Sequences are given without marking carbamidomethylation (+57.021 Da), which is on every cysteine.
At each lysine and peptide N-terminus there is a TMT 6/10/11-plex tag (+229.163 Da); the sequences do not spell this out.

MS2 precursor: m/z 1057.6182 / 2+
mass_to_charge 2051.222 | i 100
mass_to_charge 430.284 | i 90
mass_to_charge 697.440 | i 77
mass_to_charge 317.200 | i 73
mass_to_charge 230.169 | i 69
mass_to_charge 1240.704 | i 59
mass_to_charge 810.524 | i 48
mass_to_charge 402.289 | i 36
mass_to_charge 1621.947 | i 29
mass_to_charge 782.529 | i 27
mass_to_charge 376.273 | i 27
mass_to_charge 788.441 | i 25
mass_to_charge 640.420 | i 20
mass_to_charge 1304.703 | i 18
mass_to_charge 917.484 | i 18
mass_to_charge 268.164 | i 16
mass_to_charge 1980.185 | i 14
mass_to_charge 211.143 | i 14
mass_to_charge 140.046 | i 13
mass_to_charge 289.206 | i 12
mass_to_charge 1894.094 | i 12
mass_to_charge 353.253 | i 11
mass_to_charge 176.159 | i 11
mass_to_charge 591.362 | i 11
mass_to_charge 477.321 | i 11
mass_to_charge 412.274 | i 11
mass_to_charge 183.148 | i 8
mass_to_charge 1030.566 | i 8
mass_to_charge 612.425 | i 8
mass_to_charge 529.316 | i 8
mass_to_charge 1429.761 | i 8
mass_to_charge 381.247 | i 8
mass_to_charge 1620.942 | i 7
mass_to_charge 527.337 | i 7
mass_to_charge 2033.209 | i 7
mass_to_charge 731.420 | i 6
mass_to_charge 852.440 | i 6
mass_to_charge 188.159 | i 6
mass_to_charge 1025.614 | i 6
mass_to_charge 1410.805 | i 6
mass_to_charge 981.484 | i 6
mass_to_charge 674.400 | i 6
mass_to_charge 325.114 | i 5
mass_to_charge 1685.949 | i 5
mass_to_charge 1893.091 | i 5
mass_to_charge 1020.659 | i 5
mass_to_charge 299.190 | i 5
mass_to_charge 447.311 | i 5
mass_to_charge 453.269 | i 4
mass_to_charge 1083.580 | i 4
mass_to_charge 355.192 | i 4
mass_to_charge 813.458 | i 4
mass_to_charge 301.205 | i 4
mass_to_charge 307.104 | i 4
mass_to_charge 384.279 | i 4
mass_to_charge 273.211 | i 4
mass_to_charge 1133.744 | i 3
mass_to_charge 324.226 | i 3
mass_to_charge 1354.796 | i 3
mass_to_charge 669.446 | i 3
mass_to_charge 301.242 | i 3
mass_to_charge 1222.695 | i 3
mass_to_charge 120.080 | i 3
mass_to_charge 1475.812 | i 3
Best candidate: SLPLGIPLIEGGM[+15.9949]NTK, confident
Elemental formula: C89[13C]8H166N20[15N]2O27S
Share of listed intensity explained: 73%
Bonds covered: 12 of 15
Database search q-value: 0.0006
Neutral mass: 2113.222 Da
Order not shown by the fragments: P7-L8, G11-M13
Peak identities:
mass_to_charge 2051.222 | i 100 | ion none
mass_to_charge 430.284 | i 90 | ion b2
mass_to_charge 697.440 | i 77 | ion b5
mass_to_charge 317.200 | i 73 | ion b1
mass_to_charge 230.169 | i 69 | ion whole tag
mass_to_charge 1240.704 | i 59 | ion y10-CH4SO
mass_to_charge 810.524 | i 48 | ion b6
mass_to_charge 402.289 | i 36 | ion a2
mass_to_charge 1621.947 | i 29 | ion none
mass_to_charge 782.529 | i 27 | ion a6
mass_to_charge 376.273 | i 27 | ion y1
mass_to_charge 788.441 | i 25 | ion y6-CH4SO
mass_to_charge 640.420 | i 20 | ion b4
mass_to_charge 1304.703 | i 18 | ion y10
mass_to_charge 917.484 | i 18 | ion y7-CH4SO
mass_to_charge 268.164 | i 16 | ion PLG internal
mass_to_charge 1980.185 | i 14 | ion none
mass_to_charge 211.143 | i 14 | ion LP internal
mass_to_charge 140.046 | i 13 | ion none
mass_to_charge 289.206 | i 12 | ion a1
mass_to_charge 1894.094 | i 12 | ion none
mass_to_charge 353.253 | i 11 | ion none
mass_to_charge 176.159 | i 11 | ion none
mass_to_charge 591.362 | i 11 | ion y3
mass_to_charge 477.321 | i 11 | ion y2
mass_to_charge 412.274 | i 11 | ion b2-H2O
mass_to_charge 183.148 | i 8 | ion LP-CO internal
mass_to_charge 1030.566 | i 8 | ion y8-CH4SO
mass_to_charge 612.425 | i 8 | ion a4
mass_to_charge 529.316 | i 8 | ion none
mass_to_charge 1429.761 | i 8 | ion none
mass_to_charge 381.247 | i 8 | ion LPLG internal
mass_to_charge 1620.942 | i 7 | ion y14-CH4SO
mass_to_charge 527.337 | i 7 | ion b3
mass_to_charge 2033.209 | i 7 | ion none
mass_to_charge 731.420 | i 6 | ion y5-CH4SO
mass_to_charge 852.440 | i 6 | ion y6
mass_to_charge 188.159 | i 6 | ion none
mass_to_charge 1025.614 | i 6 | ion precursor-CH4SO++
mass_to_charge 1410.805 | i 6 | ion y12-CH4SO
mass_to_charge 981.484 | i 6 | ion y7
mass_to_charge 674.400 | i 6 | ion y4-CH4SO
mass_to_charge 325.114 | i 5 | ion none
mass_to_charge 1685.949 | i 5 | ion none
mass_to_charge 1893.091 | i 5 | ion none
mass_to_charge 1020.659 | i 5 | ion b8
mass_to_charge 299.190 | i 5 | ion none
mass_to_charge 447.311 | i 5 | ion none
mass_to_charge 453.269 | i 4 | ion PLIE internal
mass_to_charge 1083.580 | i 4 | ion none
mass_to_charge 355.192 | i 4 | ion none
mass_to_charge 813.458 | i 4 | ion none
mass_to_charge 301.205 | i 4 | ion none
mass_to_charge 307.104 | i 4 | ion none
mass_to_charge 384.279 | i 4 | ion none
mass_to_charge 273.211 | i 4 | ion none
mass_to_charge 1133.744 | i 3 | ion b9
mass_to_charge 324.226 | i 3 | ion LPL internal
mass_to_charge 1354.796 | i 3 | ion none
mass_to_charge 669.446 | i 3 | ion a5
mass_to_charge 301.242 | i 3 | ion none
mass_to_charge 1222.695 | i 3 | ion none
mass_to_charge 120.080 | i 3 | ion none
mass_to_charge 1475.812 | i 3 | ion none

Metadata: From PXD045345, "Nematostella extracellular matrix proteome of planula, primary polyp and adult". The sample was prepared from Nematostella vectensis. Recorded for this sample: material: decellularized mesoglea (extracellular matrix). The digesting enzyme was trypsin. What were the spectra measured on? Q Exactive.